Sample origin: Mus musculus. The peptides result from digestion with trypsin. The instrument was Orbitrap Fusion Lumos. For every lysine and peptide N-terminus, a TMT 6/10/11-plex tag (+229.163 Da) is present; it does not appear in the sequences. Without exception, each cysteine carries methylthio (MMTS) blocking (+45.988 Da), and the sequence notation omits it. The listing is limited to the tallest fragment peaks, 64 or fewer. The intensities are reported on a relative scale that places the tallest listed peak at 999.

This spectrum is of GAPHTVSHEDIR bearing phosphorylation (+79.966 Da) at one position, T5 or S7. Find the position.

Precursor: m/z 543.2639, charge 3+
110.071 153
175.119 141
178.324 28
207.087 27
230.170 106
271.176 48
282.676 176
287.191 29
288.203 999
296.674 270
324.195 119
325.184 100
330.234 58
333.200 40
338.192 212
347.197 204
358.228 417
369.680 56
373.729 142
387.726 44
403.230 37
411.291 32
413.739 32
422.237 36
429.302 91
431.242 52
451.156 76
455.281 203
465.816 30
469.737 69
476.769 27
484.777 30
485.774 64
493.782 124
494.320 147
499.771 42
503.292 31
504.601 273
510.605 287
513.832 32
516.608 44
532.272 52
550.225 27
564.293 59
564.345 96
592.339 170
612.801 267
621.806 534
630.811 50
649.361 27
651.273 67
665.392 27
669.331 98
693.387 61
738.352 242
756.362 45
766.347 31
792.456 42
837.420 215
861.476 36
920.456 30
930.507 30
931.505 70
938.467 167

Modified at S7: GAPHTVS[Phospho]HEDIR. b5(2+) at 347.197, b5 at 693.387 and b6 at 792.456 will fit S7 but will not fit T5.

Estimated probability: 99%
Peak annotations: 110.071: imm. H | 175.119: y1 | 230.170: whole tag | 271.176: y2-17 | 287.191: b1 | 288.203: y2 | 296.674: b4(2+) | 330.234: a2 | 338.192: b5-18(2+) | 347.197: b5(2+) | 358.228: b2 | 369.680: y6-98(2+) | 387.726: b6-18(2+) | 403.230: y3 | 431.242: b7-98(2+) | 455.281: b3 | 469.737: y8-98(2+) | 499.771: b8-98(2+) | 510.605: p-98(3+) | 532.272: y4 | 564.293: b9-98(2+) | 564.345: a4 | 592.339: b4 | 621.806: b10-98(2+) | 665.392: a5 | 669.331: y5 | 693.387: b5 | 738.352: y6-98 | 792.456: b6 | 837.420: y7-98 | 861.476: b7-98 | 938.467: y8-98